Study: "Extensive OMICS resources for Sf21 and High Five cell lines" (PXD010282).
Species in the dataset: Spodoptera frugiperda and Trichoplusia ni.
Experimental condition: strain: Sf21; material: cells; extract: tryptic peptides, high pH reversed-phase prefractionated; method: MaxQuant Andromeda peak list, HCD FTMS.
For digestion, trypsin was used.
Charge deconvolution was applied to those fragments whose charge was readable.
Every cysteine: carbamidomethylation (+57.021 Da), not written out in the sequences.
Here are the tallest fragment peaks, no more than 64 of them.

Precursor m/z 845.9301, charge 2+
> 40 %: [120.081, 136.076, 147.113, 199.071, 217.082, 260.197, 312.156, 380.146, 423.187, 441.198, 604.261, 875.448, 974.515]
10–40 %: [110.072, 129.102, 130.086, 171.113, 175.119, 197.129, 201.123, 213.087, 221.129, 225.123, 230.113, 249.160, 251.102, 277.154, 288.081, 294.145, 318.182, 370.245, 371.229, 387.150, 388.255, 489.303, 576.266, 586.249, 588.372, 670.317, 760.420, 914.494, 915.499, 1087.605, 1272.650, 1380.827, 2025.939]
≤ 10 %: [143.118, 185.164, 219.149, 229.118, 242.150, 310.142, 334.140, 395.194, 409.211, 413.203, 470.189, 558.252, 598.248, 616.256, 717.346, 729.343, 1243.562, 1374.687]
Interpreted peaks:
* 147.11 = y1
* 260.20 = y2
* 388.26 = y3
* 489.30 = y4
* 588.37 = y5
* 760.42 = y7
* 875.45 = y8
* 974.52 = y9
* 1087.61 = y10
* 225.12 = b2
* 312.16 = b3
* 441.20 = b4
* 604.26 = b5
* 717.35 = b6
* 129.10 = y1-H2O
* 130.09 = y1-NH3
* 370.25 = y3-H2O
* 371.23 = y3-NH3
* 294.15 = b3-H2O
* 423.19 = b4-H2O
* 586.25 = b5-H2O
* 197.13 = a2
* 413.20 = a4
* 576.27 = a5
* 199.07 = SE-H2O internal
* 201.12 = LS internal
* 217.08 = SE internal
* 230.11 = TQ internal
* 242.15 = QI internal
* 249.16 = YL-CO internal
* 277.15 = YL internal
* 288.08 = DGD internal
* 380.15 = SEY internal
* 387.15 = VDGD internal
* 136.08 = immonium Y
Best match: [-17.0265]-QLSEYLVDGDVTQIK - near certain, 99%
Molecular formula: C75H119N17O27 | Calculated monoisotopic mass: 1689.8461 Da | Precursor error: -0.3 ppm | Matched intensity: 74% | Bond coverage: 12 of 14 | Order not fixed by the main ion series: Q1-L2, G9-D10